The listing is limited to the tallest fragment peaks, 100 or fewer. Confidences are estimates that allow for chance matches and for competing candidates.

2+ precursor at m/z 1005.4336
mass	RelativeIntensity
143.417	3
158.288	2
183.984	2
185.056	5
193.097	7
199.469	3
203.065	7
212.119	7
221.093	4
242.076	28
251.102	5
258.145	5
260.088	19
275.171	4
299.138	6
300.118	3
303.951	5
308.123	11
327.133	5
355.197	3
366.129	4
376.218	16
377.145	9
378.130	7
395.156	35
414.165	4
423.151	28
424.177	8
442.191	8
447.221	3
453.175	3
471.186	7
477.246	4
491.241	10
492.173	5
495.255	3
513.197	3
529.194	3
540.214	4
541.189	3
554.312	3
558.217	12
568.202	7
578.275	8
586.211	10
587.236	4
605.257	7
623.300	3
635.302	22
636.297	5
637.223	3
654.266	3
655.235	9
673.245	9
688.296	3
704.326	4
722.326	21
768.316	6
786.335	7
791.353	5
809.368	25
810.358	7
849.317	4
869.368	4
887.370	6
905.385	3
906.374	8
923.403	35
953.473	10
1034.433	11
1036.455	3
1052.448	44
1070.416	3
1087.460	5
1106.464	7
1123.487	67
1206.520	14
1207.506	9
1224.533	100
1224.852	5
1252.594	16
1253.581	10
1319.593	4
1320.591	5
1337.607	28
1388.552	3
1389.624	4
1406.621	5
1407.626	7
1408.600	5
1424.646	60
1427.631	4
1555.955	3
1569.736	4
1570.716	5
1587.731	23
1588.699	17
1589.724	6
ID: DSGYYSLTAENSSGSDTQK (confidence 0.99)
Elemental formula: C82H124N22O37; Bond coverage: 16 of 18; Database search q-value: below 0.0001; Species: Mus musculus; Neutral mass: 2008.853 Da; Order not shown by the fragments: D1-S2, Q18-K19
What each peak is:
b2-H2O	185.056
GY-CO internal	193.097
b2	203.065
GY internal	221.093
b3-H2O	242.076
YS internal	251.102
y2-NH3	258.145
b3	260.088
y2	275.171
YY-CO internal	299.138
SGY internal	308.123
YY internal	327.133
y3	376.218
a4	395.156
YYS internal	414.165
b4	423.151
SGYY internal	471.186
y4	491.241
a5	558.217
b5-H2O	568.202
y5	578.275
b5	586.211
y6	635.302
b6-H2O	655.235
b6	673.245
y7-H2O	704.326
y7	722.326
b7-H2O	768.316
b7	786.335
y8-H2O	791.353
y8	809.368
b8-H2O	869.368
b8	887.370
y9-H2O	905.385
y9-NH3	906.374
y9	923.403
y10-H2O	1034.433
y10	1052.448
b10	1087.460
y11-NH3	1106.464
y11	1123.487
y12-H2O	1206.520
y12-NH3	1207.506
y12	1224.533
y13-H2O	1319.593
y13-NH3	1320.591
y13	1337.607
y14-H2O	1406.621
y14-NH3	1407.626
y14	1424.646
y15	1587.731

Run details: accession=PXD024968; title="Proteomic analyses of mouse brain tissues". Species: Mus musculus. Tissue proteins run briefly into an SDS-PAGE gel, single band excised, trypsin digested; label-free shotgun LC-MS/MS on a Q Exactive HF; Mascot search against mouse SwissProt. The proteins underwent trypsin digestion. Instrument used: Q Exactive HF. Fragmentation used: HCD.